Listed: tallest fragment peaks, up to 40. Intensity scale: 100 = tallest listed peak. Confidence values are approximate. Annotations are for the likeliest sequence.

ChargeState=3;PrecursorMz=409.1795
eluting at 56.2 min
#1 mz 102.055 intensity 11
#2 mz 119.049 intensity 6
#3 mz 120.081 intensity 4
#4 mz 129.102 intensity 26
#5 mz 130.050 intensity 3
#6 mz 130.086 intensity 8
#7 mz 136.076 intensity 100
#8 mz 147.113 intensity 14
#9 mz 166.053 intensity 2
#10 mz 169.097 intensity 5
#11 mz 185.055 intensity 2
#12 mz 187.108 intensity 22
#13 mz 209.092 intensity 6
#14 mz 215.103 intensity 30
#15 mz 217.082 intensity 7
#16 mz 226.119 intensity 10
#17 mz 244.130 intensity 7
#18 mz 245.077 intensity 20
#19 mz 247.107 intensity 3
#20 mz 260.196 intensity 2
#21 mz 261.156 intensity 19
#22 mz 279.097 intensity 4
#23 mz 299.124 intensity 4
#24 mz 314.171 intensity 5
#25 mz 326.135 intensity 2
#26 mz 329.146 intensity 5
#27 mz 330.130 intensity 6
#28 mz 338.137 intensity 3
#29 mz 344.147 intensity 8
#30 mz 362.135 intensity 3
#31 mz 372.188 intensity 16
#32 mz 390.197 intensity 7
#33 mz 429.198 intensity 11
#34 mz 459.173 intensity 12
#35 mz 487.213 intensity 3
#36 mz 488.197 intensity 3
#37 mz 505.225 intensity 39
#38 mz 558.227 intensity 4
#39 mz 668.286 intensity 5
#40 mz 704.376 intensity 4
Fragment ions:
- y1 +K, 147.11
- y2 +N, 261.16
- y3 +E, 390.20
- y4 +D, 505.23
- y5 +Y, 668.29
- b2 +VD, 215.10
- b3 +V, 314.17
- b4 +D, 429.20
- y1-H2O, 129.10
- y1-NH3, 130.09
- y2-NH3, 244.13
- y3-H2O, 372.19
- y4-H2O, 487.21
- y4-NH3, 488.20
- y5-NH3(2+), 326.14
- a2, 187.11
- int(DE-CO), 217.08
- int(DE), 245.08
- int(YD), 279.10
- int(DVD), 330.13
- int(VDE), 344.15
- int(DVDE), 459.17
- imm(E), 102.06
- imm(Y), 136.08
Possible peptides:
* VDVDEYDENK (0.99)
PTMs: none; Molecular formula: C51H76N12O23; Calculated monoisotopic mass: 1224.5146 Da; Share of listed intensity explained: 85%; Source protein: Actin-related protein 2/3 complex subunit 5 (ARPC5, O15511); Organism: Homo sapiens; Measured neutral mass: 1224.517 Da; Stretches of unproven order: V1-D2

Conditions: Species sampled: Homo sapiens. Sample conditions: material: colorectal tissue, microdissected cells (FFPE); clinical group: adenoma. Proteins were cut into peptides with trypsin. Frag. method: HCD.